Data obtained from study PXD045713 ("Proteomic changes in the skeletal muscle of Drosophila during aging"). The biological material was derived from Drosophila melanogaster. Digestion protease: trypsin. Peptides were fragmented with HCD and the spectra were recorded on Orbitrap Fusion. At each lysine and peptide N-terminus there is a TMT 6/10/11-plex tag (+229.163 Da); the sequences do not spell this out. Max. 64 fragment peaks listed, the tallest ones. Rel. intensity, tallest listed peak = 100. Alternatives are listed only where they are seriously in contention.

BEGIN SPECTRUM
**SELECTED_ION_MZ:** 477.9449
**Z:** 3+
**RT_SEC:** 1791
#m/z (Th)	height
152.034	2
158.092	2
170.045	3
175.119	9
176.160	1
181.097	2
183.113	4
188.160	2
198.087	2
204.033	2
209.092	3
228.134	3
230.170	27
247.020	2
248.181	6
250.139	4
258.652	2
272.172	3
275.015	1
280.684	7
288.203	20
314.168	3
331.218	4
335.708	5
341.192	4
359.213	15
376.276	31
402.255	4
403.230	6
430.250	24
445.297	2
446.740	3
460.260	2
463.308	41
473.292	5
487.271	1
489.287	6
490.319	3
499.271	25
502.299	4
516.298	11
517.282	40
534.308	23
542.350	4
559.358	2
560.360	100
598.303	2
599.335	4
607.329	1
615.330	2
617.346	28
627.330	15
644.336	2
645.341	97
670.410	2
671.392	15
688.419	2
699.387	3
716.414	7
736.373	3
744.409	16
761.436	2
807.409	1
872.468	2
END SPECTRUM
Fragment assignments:
ion	m/z
y1	376.276
y2	463.308
y3	560.360
y3^2+	280.684
y4	688.419
b1	359.213
b2	430.250
b3	517.282
b4	645.341
b5	744.409
b6	872.468
y2-H2O	445.297
y3-H2O	542.350
y3-NH3^2+	272.172
y4-H2O	670.410
y4-NH3	671.392
y4-H2O^2+	335.708
b3-H2O	499.271
b4-H2O	627.330
a1	331.218
a2	402.255
a3	489.287
a4	617.346
precursor^2+	716.414
internal QV	228.134
whole tag	230.170
Best match: EASQVQPSK
Confidence: high, 99%
PTMs: only the fixed ones
Monoisotopic mass: 1430.8135 Da
Mass error: -0.4 ppm
Intensity explained: 77%
Bonds covered: 8 of 8
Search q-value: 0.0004
Residues whose order the peaks leave open: none